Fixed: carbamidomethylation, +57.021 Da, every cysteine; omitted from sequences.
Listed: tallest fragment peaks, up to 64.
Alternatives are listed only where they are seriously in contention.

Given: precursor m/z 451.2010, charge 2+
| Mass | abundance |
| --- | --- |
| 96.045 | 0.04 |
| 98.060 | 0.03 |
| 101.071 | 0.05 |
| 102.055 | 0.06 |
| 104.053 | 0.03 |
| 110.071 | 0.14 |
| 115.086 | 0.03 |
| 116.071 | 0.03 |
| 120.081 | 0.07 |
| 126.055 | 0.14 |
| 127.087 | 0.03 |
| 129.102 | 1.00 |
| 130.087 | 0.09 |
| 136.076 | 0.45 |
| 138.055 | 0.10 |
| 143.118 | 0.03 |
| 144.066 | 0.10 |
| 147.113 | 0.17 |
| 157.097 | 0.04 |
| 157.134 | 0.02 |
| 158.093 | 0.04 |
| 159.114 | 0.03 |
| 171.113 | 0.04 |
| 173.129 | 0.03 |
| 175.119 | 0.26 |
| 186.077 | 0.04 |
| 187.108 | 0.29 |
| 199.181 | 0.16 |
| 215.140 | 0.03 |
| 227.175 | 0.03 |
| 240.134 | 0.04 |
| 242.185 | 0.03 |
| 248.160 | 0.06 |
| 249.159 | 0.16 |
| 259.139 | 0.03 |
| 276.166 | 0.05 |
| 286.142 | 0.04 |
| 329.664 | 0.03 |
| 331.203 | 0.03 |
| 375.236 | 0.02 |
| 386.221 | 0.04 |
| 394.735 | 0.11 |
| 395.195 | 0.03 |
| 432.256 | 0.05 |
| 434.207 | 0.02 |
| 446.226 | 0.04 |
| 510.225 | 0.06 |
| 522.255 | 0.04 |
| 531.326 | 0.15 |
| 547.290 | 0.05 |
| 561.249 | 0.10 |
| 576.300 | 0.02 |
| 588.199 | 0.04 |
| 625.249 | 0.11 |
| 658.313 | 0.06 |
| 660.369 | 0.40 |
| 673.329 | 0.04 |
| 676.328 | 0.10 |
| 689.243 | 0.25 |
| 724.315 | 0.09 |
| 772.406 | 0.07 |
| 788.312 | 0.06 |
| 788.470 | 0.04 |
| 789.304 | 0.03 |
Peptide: LYDDM[+15.9949]TK
Confidence: 0.99
Also possible: none in contention
Monoisotopic mass: 900.3899 Da
Explained intensity: 40%
Bond coverage: 6 of 6
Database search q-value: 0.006
From protein: 26S proteasome non-ATPase regulatory subunit 6 (101735567, A0A8R1WN58)
Location: 65-71
Measured neutral mass: 900.387 Da
Residues whose order the peaks leave open: none
Ion assignments:
* 147.11 = y1
* 248.16 = y2
* 395.20 = y3
* 510.23 = y4
* 625.25 = y5
* 788.31 = y6
* 129.10 = y1-H2O
* 130.09 = y1-NH3
* 446.23 = y4-CH4SO
* 561.25 = y5-CH4SO
* 724.32 = y6-CH4SO
* 249.16 = a2
* 104.05 = immonium M
* 136.08 = immonium Y

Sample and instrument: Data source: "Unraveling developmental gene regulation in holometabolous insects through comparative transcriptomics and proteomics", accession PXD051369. The sample analysed here came from Bombyx mori. Experimental condition: material: whole animal; time: egg, freshly laid (white); stage: egg. Cleaved with trypsin. Fragmentation was carried out by HCD, with Orbitrap Exploris 480 as the instrument.